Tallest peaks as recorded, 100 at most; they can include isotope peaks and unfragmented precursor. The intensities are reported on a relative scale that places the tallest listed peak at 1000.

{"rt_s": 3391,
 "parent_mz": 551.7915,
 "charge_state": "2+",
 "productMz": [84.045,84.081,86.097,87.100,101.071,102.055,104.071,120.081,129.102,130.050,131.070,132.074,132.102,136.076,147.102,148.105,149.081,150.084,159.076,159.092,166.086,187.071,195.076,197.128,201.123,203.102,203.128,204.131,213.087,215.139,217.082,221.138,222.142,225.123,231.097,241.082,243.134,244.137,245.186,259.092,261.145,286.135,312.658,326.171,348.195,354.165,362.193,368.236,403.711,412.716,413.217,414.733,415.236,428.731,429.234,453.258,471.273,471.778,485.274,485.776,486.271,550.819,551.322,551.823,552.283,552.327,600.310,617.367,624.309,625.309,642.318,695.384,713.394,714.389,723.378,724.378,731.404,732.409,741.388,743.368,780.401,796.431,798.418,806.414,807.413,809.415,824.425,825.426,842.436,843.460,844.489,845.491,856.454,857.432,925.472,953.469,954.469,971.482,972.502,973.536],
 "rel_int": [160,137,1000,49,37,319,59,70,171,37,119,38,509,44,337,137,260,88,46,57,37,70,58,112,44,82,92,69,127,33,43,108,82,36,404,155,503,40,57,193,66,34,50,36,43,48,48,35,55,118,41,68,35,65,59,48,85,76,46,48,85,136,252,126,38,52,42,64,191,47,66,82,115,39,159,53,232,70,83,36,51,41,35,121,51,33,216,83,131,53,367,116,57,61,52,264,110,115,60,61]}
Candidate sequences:
* EELNRVTEL (99%)
Modifications: none
Elemental formula: C46H79N13O18
Monoisotopic mass: 1101.5666 Da
Explained intensity: 57%
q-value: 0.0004
Species: Homo sapiens
Stretches of unproven order: none
Labelled peaks:
* 86.097 = immonium L/I
* 132.102 = y1
* 243.134 = y2-H2O
* 231.097 = a2
* 844.489 = y7
* 102.055 = a1
* 953.469 = b8-H2O
* 731.404 = y6
* 824.425 = b7-H2O
* 259.092 = b2
* 624.309 = b5-H2O
* 84.045 = immonium E-H2O
* 723.378 = b6-H2O
* 241.082 = b2-H2O
* 842.436 = b7
* 412.716 = b7-H2O^2
* 845.491 = y7 13C
* 713.394 = y6-H2O
* 971.482 = b8
* 954.469 = b8-H2O 13C
* 486.271 = internal RVTE
* 825.426 = b7-H2O 13C
* 741.388 = b6
* 732.409 = y6 13C
* 642.318 = b5
* 261.145 = y2
* 617.367 = y5
* 973.536 = y8
* 724.378 = b6-H2O 13C
* 312.658 = b5-H2O^2
* 87.100 = immonium L/I 13C
* 354.165 = b3-H2O
* 362.193 = y3
* 625.309 = b5-H2O 13C
* 201.123 = internal VT
* 413.217 = b7-H2O^2 13C
* 244.137 = y2-H2O 13C

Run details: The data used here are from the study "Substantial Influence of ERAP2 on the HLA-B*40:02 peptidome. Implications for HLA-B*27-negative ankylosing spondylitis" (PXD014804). The material is from Homo sapiens. There was no protease digestion in this experiment. Spectra were recorded on Q Exactive using HCD fragmentation.